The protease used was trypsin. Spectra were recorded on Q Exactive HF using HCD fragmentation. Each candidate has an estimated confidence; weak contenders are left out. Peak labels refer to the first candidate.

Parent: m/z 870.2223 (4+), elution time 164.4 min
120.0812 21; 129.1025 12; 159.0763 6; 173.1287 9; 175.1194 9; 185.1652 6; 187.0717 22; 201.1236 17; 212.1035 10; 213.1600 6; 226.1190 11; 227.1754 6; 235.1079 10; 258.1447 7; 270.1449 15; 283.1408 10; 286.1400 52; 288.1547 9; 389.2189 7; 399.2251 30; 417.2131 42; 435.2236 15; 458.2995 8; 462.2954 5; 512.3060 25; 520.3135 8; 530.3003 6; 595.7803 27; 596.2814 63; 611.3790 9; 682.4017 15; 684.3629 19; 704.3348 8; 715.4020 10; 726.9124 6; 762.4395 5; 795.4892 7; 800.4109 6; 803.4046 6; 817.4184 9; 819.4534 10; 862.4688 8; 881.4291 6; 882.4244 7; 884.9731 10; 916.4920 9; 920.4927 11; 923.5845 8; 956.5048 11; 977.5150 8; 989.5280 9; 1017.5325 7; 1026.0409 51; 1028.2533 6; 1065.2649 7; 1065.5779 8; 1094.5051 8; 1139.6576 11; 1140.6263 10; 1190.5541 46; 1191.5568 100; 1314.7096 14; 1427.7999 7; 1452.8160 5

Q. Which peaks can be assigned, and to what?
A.
120.0812 immonium F
159.0763 a2
173.1287 internal-SL-CO
175.1194 y1
185.1652 internal-VL-CO
187.0717 b2
201.1236 internal-SL
212.1035 internal-PN
213.1600 internal-VL
227.1754 internal-LL
258.1447 a3
283.1408 internal-PNA
286.1400 b3
399.2251 b4
462.2954 y8²⁺
512.3060 b5
611.3790 b6
682.4017 y6
684.3629 y19³⁺
726.9124 y13²⁺
762.4395 y14²⁺
795.4892 y7
819.4534 y15²⁺
884.9731 y16²⁺
920.4927 y17²⁺
923.5845 y8
956.5048 y26³⁺
977.5150 y18²⁺
989.5280 b28³⁺
1017.5325 y19-NH3²⁺
1026.0409 y19²⁺
1139.6576 y10
1314.7096 b12
1427.7999 b13
1452.8160 y13

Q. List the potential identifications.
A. DAVLLVFANKQDLPNAMNAAEITDKLGLHSLR, probability 99%

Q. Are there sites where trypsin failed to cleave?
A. 2, C-terminal to K10 and K25.